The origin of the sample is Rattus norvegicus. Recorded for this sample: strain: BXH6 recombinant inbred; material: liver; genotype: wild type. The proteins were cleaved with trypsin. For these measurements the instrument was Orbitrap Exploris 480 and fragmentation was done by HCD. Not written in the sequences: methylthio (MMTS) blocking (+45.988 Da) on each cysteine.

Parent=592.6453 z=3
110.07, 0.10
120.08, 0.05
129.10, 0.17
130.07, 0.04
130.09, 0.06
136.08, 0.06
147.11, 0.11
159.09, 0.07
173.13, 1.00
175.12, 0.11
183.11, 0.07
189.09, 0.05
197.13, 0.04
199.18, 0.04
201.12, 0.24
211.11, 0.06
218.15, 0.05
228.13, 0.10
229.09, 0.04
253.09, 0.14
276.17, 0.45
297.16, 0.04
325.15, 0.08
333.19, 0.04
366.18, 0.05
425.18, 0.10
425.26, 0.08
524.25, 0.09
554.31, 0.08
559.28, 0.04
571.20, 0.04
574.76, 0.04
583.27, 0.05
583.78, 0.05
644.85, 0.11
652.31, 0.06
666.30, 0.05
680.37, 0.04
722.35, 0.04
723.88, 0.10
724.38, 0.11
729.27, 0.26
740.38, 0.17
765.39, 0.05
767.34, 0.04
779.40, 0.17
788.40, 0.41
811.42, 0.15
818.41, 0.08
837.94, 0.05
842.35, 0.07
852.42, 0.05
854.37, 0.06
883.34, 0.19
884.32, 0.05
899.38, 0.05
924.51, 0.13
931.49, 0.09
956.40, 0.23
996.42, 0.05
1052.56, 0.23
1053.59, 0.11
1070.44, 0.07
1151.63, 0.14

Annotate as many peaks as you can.
175.12 → y1 +R
425.26 → y3 +HI
554.31 → y4 +E
740.38 → y5 +W
811.42 → y6 +A
924.51 → y7 +L
1052.56 → y8 +Q
1151.63 → y9 +V
644.85 → y10++ +H
680.37 → y11++ +A
723.88 → y12++ +S
788.40 → y13++ +E
837.94 → y14++ +V
201.12 → b2 +TV
852.42 → b8
779.40 → y13-H2O++
183.11 → b2-H2O
173.13 → a2
228.13 → int(VQ)
425.18 → int(ESAH)
110.07 → imm H
159.09 → imm W
724.38 → y12++ 13C

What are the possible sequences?
TVESAHVQLAWEHIR (99%)

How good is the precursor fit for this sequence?
The error is +1.5 ppm, given a calculated m/z of 592.6444.

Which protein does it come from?
Aromatic-L-amino-acid decarboxylase (Ddc, P14173), residues 454 to 468 (shared; other genes: 1).